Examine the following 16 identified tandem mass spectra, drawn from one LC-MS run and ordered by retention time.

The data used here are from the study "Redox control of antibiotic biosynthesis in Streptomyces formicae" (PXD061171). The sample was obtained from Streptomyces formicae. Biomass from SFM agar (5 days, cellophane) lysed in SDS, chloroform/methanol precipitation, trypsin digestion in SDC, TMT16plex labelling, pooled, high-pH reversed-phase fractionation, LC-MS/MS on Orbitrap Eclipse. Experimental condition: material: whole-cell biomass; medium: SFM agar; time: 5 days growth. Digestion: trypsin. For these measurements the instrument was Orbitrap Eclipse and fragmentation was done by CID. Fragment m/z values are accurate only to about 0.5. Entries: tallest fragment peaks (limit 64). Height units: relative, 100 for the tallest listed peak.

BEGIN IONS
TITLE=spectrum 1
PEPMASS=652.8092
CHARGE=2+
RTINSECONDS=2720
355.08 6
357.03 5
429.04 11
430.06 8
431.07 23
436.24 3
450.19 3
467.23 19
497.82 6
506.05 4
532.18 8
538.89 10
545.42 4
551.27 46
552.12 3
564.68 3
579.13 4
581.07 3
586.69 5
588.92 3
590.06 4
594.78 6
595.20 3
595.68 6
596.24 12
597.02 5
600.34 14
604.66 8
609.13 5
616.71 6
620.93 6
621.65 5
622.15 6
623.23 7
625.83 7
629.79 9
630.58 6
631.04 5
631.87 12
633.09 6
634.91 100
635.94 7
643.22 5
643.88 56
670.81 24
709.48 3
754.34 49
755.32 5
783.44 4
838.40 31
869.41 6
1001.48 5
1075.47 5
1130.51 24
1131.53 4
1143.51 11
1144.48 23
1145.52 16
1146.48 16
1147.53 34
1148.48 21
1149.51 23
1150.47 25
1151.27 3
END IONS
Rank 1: [+304.2071]-MDSAEYER - 99%
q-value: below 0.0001
Assignments: 467.23 (y3 +YER), 596.24 (y4 +E), 754.34 (y6 +SA), 869.41 (y7 +D), 436.24 (b1 +[+304.2071]-M), 551.27 (b2 +D), 709.48 (b4 +SA), 838.40 (b5 +E), 1001.48 (b6 +Y), 1130.51 (b7 +E), 450.19 (y3-17), 643.88 (parent-18^2+), 552.12 (b2 13C), 755.32 (y6 13C), 1131.53 (b7 13C)

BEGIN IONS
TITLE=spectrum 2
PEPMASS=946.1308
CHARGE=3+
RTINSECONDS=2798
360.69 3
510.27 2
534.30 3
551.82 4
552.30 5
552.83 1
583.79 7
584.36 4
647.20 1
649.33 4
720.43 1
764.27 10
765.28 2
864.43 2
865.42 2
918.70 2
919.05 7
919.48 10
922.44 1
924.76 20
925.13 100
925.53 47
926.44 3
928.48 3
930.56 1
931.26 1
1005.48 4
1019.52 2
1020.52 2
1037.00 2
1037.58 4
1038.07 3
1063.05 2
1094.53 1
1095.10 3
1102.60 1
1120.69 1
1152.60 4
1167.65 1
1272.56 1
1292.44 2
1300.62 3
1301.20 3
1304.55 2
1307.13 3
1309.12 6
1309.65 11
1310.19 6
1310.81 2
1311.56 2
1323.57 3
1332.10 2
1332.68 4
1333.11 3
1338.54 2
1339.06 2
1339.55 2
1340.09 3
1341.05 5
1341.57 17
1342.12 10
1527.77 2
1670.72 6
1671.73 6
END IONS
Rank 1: [+304.2071]-NDDDTGSTTVSASDM[+15.9949]PSDLK[+304.2071]R - 90%
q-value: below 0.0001
Assignments: 360.69 (y3^2+ +LK[+304.2071]R), 1019.52 (y6 +PSD), 583.79 (y7^2+ +M[+15.9949]), 1037.00 (y17^2+), 534.30 (b2 +[+304.2071]-ND), 649.33 (b3 +D), 764.27 (b4 +D), 865.42 (b5 +T), 1670.72 (b14), 765.28 (b4 13C), 1671.73 (b14 13C)

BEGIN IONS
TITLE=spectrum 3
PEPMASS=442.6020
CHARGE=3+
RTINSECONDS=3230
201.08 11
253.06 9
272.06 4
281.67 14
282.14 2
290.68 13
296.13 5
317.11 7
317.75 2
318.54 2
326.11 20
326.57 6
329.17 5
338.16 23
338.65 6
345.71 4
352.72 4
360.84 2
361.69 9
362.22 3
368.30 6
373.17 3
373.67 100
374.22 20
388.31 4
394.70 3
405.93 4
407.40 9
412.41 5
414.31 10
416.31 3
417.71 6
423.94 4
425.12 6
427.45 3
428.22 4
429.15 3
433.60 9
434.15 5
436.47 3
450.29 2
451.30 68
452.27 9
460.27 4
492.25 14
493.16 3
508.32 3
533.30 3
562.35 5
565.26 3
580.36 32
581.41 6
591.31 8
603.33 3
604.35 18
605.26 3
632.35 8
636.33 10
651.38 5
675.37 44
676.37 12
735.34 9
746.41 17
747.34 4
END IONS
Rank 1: [+304.2071]-DLAAAEK[+304.2071] - 98%
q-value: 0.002
Assignments: 451.30 (y1 +K[+304.2071]), 580.36 (y2 +E), 290.68 (y2^2+), 651.38 (y3 +A), 361.69 (y4^2+ +A), 533.30 (b2 +[+304.2071]-DL), 604.35 (b3 +A), 675.37 (b4 +A), 338.16 (b4^2+), 746.41 (b5 +A), 373.67 (b5^2+), 562.35 (y2-18), 452.27 (y1 13C), 581.41 (y2 13C), 605.26 (b3 13C), 676.37 (b4 13C), 747.34 (b5 13C)

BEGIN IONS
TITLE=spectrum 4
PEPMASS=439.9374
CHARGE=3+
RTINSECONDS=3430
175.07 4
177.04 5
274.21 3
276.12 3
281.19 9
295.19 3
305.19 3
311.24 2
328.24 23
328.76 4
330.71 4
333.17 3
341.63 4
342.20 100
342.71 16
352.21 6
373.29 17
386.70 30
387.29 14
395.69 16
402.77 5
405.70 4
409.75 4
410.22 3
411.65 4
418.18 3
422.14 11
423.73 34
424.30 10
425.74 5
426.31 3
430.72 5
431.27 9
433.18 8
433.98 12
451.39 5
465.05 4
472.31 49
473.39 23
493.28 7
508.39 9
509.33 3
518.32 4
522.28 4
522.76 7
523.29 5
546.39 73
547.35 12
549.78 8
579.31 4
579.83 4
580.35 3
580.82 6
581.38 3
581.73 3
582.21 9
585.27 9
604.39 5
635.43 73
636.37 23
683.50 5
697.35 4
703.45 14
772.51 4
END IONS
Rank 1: [+304.2071]-AGLHYVVVR - 99%
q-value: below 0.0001
Assignments: 175.07 (y1 +R), 274.21 (y2 +V), 373.29 (y3 +V), 472.31 (y4 +V), 635.43 (y5 +Y), 772.51 (y6 +H), 386.70 (y6^2+), 433.18 (b2 +[+304.2071]-AG), 546.39 (b3 +L), 683.50 (b4 +H), 342.20 (b4^2+), 423.73 (b5^2+ +Y), 433.98 (parent-18^3+), 547.35 (b3 13C), 636.37 (y5 13C)

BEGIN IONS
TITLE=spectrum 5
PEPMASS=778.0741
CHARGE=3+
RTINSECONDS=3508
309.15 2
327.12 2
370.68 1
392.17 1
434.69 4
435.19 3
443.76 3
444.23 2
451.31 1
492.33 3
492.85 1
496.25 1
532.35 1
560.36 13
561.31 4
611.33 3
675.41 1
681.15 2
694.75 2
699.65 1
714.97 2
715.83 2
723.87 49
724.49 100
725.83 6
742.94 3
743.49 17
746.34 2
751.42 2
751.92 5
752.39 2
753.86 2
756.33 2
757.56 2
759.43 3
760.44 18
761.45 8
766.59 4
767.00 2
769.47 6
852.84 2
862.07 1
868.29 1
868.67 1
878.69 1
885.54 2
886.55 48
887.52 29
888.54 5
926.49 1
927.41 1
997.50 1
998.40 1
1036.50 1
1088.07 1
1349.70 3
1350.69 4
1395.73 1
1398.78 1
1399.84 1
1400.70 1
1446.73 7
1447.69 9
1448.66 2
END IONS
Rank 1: [+304.2071]-SPAPTQPPPASATTLDYASR - 90%
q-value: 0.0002
Assignments: 611.33 (y5), 724.49 (y6 +L), 1349.70 (y13), 1446.73 (y14 +P), 723.87 (y14^2+), 560.36 (b3 +[+304.2071]-SPA), 886.55 (b6 +PTQ), 443.76 (b6^2+), 492.33 (b7^2+ +P), 561.31 (b3 13C), 887.52 (b6 13C)

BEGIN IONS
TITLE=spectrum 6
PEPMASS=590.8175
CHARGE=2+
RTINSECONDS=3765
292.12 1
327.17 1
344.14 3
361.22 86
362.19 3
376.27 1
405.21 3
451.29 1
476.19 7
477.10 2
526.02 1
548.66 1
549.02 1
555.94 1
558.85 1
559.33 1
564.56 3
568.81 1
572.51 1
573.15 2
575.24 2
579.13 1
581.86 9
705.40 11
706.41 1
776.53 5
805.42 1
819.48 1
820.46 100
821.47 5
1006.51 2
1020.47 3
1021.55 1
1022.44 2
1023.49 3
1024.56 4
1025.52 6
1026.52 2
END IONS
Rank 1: [+304.2071]-ATLDDWR - 99%
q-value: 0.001
Assignments: 361.22 (y2 +WR), 476.19 (y3 +D), 705.40 (b4), 820.46 (b5 +D), 1006.51 (b6 +W), 344.14 (y2-17), 581.86 (parent-18^2+), 362.19 (y2 13C), 477.10 (y3 13C), 706.41 (b4 13C), 821.47 (b5 13C)

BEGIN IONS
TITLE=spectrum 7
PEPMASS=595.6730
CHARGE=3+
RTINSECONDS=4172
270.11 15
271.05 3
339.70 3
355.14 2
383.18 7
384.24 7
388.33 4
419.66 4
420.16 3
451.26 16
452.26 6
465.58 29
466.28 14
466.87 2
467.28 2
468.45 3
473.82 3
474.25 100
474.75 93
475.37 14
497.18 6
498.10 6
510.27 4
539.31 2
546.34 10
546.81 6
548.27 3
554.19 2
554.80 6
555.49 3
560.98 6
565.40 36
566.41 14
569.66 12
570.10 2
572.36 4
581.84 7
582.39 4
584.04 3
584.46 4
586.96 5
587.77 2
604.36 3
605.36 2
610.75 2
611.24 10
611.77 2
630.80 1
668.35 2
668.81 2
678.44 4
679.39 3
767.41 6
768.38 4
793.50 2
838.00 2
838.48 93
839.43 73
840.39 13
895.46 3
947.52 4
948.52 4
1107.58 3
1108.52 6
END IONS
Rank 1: [+304.2071]-LADYAPGDLNK[+304.2071] - 99%
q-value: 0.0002
Assignments: 451.26 (y1 +K[+304.2071]), 565.40 (y2 +N), 678.44 (y3 +L), 793.50 (y4 +D), 947.52 (y6 +PG), 474.25 (y6^2+), 604.36 (b3 +[+304.2071]-LAD), 767.41 (b4 +Y), 838.48 (b5 +A), 468.45 (b6^2+ +P), 1107.58 (b8 +GD), 611.24 (b9^2+ +L), 465.58 (y6-18^2+ or y6-17^2+), 452.26 (y1 13C), 566.41 (y2 13C)

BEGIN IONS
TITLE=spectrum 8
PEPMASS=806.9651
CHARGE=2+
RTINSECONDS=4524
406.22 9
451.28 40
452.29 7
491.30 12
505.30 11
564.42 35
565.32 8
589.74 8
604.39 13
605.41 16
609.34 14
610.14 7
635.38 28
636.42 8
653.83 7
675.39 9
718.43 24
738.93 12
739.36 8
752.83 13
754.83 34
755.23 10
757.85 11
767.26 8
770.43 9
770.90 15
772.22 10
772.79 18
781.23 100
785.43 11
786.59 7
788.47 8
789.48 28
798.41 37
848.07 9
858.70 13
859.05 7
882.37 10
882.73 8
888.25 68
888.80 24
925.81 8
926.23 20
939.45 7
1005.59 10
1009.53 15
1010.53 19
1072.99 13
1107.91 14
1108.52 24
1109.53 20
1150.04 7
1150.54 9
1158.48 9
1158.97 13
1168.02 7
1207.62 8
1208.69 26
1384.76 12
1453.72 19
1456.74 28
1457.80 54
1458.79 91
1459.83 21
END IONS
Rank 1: [+304.2071]-TVVALSEYGITR - 90%
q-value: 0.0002
Assignments: 609.34 (y5), 1009.53 (y9), 1108.52 (y10 +V), 1207.62 (y11 +V), 406.22 (b1 +[+304.2071]-T), 505.30 (b2 +V), 604.39 (b3 +V), 675.39 (b4 +A), 788.47 (b5 +L), 770.43 (b5-18), 798.41 (parent-18^2+), 610.14 (y5 13C), 1109.53 (y10 13C)

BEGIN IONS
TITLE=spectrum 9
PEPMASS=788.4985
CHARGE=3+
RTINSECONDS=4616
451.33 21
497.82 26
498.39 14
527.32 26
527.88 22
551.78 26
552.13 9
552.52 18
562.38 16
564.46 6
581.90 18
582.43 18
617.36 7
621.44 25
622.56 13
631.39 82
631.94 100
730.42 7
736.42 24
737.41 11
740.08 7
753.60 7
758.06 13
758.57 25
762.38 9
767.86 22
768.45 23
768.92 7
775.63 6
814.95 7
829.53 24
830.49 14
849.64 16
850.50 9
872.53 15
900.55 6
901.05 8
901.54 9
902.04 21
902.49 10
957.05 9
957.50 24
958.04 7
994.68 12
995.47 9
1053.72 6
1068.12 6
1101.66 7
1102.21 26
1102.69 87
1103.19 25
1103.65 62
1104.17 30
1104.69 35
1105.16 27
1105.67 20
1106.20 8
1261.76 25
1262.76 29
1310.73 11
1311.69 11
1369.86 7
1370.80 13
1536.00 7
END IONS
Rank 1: [+304.2071]-GTVPAVPGVIDGLK[+304.2071]K[+304.2071] - 90%
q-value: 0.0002
Assignments: 451.33 (y1 +K[+304.2071]), 1053.72 (y4 +GLK[+304.2071]), 527.32 (y4^2+), 768.45 (y9^2+), 902.04 (y12^2+ +PAV), 562.38 (b3 +[+304.2071]-GTV), 730.42 (b5 +PA), 829.53 (b6 +V), 1310.73 (b11), 957.50 (b14^2+ +GLK[+304.2071]), 631.39 (a4), 830.49 (b6 13C), 1311.69 (b11 13C)

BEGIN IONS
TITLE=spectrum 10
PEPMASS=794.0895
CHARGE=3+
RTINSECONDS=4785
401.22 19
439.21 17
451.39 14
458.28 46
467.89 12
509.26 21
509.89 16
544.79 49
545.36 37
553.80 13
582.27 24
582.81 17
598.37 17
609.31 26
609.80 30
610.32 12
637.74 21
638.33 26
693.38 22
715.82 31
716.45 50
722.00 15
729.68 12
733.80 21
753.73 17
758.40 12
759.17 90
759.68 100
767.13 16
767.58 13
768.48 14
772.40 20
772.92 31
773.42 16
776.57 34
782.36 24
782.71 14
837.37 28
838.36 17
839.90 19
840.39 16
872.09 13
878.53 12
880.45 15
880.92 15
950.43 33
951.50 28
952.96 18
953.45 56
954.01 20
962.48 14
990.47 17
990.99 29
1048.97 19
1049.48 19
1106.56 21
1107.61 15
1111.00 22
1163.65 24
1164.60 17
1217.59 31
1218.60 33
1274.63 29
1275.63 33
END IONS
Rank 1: [+304.2071]-M[+15.9949]AAVLAGTAGPGLLDTYGPER - 90%
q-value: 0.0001
Assignments: 401.22 (y3 +PER), 458.28 (y4 +G), 837.37 (y7 +DTY), 950.43 (y8 +L), 1217.59 (y11 +PGL), 609.80 (y11^2+), 1274.63 (y12 +G), 637.74 (y12^2+), 693.38 (b4), 1106.56 (b9), 1163.65 (b10 +G), 582.27 (b10^2+), 715.82 (b13^2+ +PGL), 772.92 (b14^2+ +L), 880.45 (b16^2+ +DT), 962.48 (b17^2+ +Y), 990.99 (b18^2+ +G), 838.36 (y7 13C), 1107.61 (b9 13C), 1164.60 (b10 13C)

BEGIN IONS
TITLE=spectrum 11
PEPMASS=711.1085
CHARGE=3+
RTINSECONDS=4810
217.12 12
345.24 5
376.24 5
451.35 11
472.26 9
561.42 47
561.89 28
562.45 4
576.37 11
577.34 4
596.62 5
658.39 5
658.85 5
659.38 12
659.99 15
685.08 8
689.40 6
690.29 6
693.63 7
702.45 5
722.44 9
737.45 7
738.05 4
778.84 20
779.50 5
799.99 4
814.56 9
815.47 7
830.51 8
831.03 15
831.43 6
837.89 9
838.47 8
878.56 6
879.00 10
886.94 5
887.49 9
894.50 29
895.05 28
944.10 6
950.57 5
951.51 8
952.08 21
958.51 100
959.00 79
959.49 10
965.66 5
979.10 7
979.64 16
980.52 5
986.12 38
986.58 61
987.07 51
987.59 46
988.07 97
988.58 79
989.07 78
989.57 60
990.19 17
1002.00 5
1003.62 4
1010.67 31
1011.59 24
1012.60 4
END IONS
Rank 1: [+304.2071]-AAEIK[+304.2071]PVGVGELLAR - 90%
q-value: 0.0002
Assignments: 472.26 (y4), 658.39 (y6 +GE), 814.56 (y8 +GV), 1010.67 (y10 +PV), 722.44 (y11^2+ +K[+304.2071]), 778.84 (y12^2+ +I), 376.24 (b1 +[+304.2071]-A), 576.37 (b3 +AE), 689.40 (b4 +I), 561.42 (b5^2+ +K[+304.2071]), 659.38 (b7^2+ +PV), 737.45 (b9^2+ +GV), 830.51 (b11^2+ +GE), 887.49 (b12^2+ +L), 979.10 (b14^2+ +LA), 577.34 (b3 13C), 1011.59 (y10 13C)

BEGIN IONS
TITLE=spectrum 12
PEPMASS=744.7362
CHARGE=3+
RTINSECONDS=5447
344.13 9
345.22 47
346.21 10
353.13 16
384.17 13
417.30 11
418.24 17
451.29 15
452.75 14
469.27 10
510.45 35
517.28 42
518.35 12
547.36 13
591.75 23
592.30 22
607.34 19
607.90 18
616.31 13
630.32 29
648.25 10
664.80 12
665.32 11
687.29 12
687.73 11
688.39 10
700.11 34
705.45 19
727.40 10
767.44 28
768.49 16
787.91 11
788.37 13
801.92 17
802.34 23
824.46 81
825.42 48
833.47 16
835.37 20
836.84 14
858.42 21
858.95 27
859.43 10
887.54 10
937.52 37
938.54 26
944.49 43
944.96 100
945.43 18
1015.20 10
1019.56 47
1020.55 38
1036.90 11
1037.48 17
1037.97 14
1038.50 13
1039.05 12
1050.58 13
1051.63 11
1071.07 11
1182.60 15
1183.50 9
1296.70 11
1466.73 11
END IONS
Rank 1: [+304.2071]-LESAQADYLLGHLGDIGR - 99%
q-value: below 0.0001
Assignments: 345.22 (y3 +IGR), 517.28 (y5 +GD), 630.32 (y6 +L), 767.44 (y7 +H), 824.46 (y8 +G), 937.52 (y9 +L), 469.27 (y9^2+), 1050.58 (y10 +L), 607.34 (y11^2+ +Y), 664.80 (y12^2+ +D), 700.11 (y13^2+ +A), 418.24 (b1 +[+304.2071]-L), 547.36 (b2 +E), 705.45 (b4 +SA), 833.47 (b5 +Q), 1019.56 (b7 +AD), 1182.60 (b8 +Y), 801.92 (b12^2+), 858.95 (b13^2+ +L), 944.96 (b15^2+ +GD), 616.31 (b3-18), 518.35 (y5 13C), 768.49 (y7 13C), 825.42 (y8 13C), 938.54 (y9 13C), 1020.55 (b7 13C), 1183.50 (b8 13C)

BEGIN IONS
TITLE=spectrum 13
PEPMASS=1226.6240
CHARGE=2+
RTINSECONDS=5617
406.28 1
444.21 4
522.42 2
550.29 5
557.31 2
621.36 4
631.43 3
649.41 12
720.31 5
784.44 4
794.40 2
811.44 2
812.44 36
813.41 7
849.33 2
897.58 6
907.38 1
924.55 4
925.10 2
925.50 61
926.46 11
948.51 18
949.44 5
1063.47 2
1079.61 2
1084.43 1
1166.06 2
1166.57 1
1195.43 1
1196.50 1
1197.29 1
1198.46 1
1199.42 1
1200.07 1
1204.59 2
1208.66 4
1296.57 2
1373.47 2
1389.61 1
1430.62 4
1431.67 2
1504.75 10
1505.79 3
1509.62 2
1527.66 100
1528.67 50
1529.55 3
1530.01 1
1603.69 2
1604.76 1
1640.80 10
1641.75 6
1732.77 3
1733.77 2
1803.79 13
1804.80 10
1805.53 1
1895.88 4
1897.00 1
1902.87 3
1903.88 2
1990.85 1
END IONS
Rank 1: [+304.2071]-TGSVYIPGFYDVEYLPDGR - 99%
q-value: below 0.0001
Assignments: 444.21 (y4), 557.31 (y5 +L), 720.31 (y6 +Y), 849.33 (y7 +E), 948.51 (y8 +V), 1063.47 (y9 +D), 1430.62 (y12 +GFY), 1527.66 (y13 +P), 1640.80 (y14 +I), 1803.79 (y15 +Y), 1902.87 (y16 +V), 406.28 (b1 +[+304.2071]-T), 550.29 (b3 +GS), 649.41 (b4 +V), 812.44 (b5 +Y), 925.50 (b6 +I), 1079.61 (b8 +PG), 1504.75 (b11 +FYD), 1732.77 (b13 +VE), 1895.88 (b14 +Y), 1509.62 (y13-18), 631.43 (b4-18), 794.40 (b5-18), 1208.66 (b9-18), 621.36 (a4), 784.44 (a5), 897.58 (a6), 813.41 (b5 13C), 926.46 (b6 13C), 949.44 (y8 13C), 1431.67 (y12 13C), 1505.79 (b11 13C), 1528.67 (y13 13C), 1641.75 (y14 13C), 1733.77 (b13 13C), 1804.80 (y15 13C), 1897.00 (b14 13C), 1903.88 (y16 13C)

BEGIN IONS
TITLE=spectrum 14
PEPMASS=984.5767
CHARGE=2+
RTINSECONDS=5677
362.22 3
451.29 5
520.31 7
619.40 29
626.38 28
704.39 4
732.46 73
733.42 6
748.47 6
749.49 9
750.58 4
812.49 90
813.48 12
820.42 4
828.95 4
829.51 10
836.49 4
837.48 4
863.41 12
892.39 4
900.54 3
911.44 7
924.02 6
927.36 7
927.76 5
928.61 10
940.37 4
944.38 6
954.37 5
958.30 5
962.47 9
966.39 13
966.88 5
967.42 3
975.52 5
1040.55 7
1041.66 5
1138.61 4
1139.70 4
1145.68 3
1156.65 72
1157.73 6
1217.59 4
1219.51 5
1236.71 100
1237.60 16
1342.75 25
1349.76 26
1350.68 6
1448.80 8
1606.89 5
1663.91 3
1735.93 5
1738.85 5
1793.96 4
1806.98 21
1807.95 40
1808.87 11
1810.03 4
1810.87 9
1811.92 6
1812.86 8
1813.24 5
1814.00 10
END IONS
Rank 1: [+304.2071]-GGTVLPVLDGEGPLALR - 99%
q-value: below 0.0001
Assignments: 626.38 (y6), 812.49 (y8 +GE), 927.36 (y9 +D), 1040.55 (y10 +L), 1236.71 (y12 +PV), 1349.76 (y13 +L), 1448.80 (y14 +V), 1606.89 (y16 +GT), 362.22 (b1 +[+304.2071]-G), 520.31 (b3 +GT), 619.40 (b4 +V), 732.46 (b5 +L), 829.51 (b6 +P), 928.61 (b7 +V), 1041.66 (b8 +L), 1156.65 (b9 +D), 1342.75 (b11 +GE), 1793.96 (b16), 1138.61 (b9-18), 1663.91 (b15-17), 704.39 (a5), 900.54 (a7), 733.42 (b5 13C), 813.48 (y8 13C), 1157.73 (b9 13C), 1237.60 (y12 13C), 1350.68 (y13 13C)

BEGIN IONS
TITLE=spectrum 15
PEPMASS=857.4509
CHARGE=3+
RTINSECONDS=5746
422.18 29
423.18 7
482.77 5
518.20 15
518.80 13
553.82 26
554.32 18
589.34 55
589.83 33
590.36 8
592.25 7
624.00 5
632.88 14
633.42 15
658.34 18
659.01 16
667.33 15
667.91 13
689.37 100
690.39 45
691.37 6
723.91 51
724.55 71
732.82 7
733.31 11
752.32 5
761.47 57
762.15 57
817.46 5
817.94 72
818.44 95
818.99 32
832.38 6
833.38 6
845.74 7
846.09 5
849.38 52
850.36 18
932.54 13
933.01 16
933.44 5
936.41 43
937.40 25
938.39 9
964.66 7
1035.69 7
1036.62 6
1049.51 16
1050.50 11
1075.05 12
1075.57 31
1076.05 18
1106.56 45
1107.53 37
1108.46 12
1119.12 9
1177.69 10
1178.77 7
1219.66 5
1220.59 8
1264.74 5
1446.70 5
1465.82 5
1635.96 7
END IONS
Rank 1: [+304.2071]-TFLAQVAAASSIGISC[+57.0215]PGLSC[+57.0215]R - 99%
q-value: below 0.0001
Assignments: 422.18 (y3 +SC[+57.0215]R), 592.25 (y5 +GL), 689.37 (y6 +P), 849.38 (y7 +C[+57.0215]), 936.41 (y8 +S), 1049.51 (y9 +I), 1106.56 (y10 +G), 1219.66 (y11 +I), 964.66 (b6), 482.77 (b6^2+), 1035.69 (b7 +A), 1177.69 (b9 +AA), 589.34 (b9^2+), 1264.74 (b10 +S), 632.88 (b10^2+), 761.47 (b13^2+ +SIG), 818.44 (b14^2+ +I), 1075.57 (b19^2+), 518.20 (y4-17), 832.38 (y7-17), 1446.70 (y14-18), 667.33 (b11-18^2+), 932.54 (b16-18^2+), 553.82 (y10^2+ or b8^2+), 723.91 (b12-18^2+ or y14-18^2+), 733.31 (y14^2+ or b12^2+), 423.18 (y3 13C), 690.39 (y6 13C), 850.36 (y7 13C), 937.40 (y8 13C), 1036.62 (b7 13C), 1050.50 (y9 13C), 1107.53 (y10 13C), 1178.77 (b9 13C)

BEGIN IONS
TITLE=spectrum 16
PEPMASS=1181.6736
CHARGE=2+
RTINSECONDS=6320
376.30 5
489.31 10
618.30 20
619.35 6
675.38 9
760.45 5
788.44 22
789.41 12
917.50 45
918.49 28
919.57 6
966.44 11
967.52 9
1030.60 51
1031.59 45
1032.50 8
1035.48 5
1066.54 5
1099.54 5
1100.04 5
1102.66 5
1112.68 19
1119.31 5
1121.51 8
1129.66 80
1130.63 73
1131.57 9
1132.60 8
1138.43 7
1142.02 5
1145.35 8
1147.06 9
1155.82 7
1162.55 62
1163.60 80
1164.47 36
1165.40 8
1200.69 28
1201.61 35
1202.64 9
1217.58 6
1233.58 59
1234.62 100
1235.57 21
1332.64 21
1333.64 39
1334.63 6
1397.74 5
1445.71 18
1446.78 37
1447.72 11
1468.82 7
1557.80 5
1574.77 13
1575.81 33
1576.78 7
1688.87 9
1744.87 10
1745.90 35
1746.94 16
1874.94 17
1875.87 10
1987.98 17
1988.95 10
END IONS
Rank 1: [+304.2071]-ALEGLELVAPVASVTNAFTR - 99%
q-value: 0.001
Assignments: 966.44 (y9), 1162.55 (y11 +PV), 1233.58 (y12 +A), 1332.64 (y13 +V), 1445.71 (y14 +L), 1574.77 (y15 +E), 1744.87 (y17 +GL), 376.30 (b1 +[+304.2071]-A), 489.31 (b2 +L), 618.30 (b3 +E), 675.38 (b4 +G), 788.44 (b5 +L), 917.50 (b6 +E), 1030.60 (b7 +L), 1129.66 (b8 +V), 1200.69 (b9 +A), 1557.80 (y15-17), 760.45 (a5), 619.35 (b3 13C), 789.41 (b5 13C), 918.49 (b6 13C), 1130.63 (b8 13C)